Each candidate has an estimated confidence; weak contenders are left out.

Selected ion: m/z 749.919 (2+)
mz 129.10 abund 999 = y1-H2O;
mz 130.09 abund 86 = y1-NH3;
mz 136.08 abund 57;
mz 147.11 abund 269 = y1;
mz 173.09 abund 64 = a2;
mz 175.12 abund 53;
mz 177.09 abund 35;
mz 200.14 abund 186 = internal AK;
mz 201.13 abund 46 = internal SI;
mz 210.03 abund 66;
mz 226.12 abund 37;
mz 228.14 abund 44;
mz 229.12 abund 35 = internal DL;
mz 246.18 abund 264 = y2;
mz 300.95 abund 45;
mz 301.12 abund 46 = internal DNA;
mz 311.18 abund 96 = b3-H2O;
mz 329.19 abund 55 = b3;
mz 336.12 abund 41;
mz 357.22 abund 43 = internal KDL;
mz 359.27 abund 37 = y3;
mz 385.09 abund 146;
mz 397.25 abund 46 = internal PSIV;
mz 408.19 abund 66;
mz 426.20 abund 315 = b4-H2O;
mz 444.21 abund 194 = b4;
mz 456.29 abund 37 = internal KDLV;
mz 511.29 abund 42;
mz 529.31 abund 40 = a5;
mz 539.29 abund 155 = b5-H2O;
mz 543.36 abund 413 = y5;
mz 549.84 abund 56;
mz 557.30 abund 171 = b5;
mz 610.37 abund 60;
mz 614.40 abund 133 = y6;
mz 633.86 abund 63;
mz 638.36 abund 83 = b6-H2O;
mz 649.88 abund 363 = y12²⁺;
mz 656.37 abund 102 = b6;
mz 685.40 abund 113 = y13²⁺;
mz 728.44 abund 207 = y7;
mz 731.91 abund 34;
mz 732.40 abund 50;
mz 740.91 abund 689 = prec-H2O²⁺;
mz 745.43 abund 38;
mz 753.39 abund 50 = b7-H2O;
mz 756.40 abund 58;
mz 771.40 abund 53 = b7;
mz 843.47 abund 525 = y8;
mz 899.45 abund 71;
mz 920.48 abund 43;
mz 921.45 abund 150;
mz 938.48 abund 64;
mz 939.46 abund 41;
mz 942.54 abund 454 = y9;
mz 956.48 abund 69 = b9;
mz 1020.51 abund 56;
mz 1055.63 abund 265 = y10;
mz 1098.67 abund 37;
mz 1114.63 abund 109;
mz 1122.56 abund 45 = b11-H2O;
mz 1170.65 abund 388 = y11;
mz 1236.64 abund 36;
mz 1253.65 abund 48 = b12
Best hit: EAKDLVDNAPSIVK
Estimated confidence: firm, 99%
Could also be: n/a
Molecular formula: C65H111N17O23
Theoretical neutral mass: 1497.8039 Da
Bond coverage: 12 of 13
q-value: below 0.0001
Residues whose order the peaks leave open: P10-S11

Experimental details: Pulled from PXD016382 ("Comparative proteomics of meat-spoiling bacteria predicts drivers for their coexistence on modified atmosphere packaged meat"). Experimental condition: material: bacterial cells; medium: meat simulation medium; time: exponential growth phase. The protease here was trypsin. Instrument: Q Exactive HF-X; fragmentation: HCD.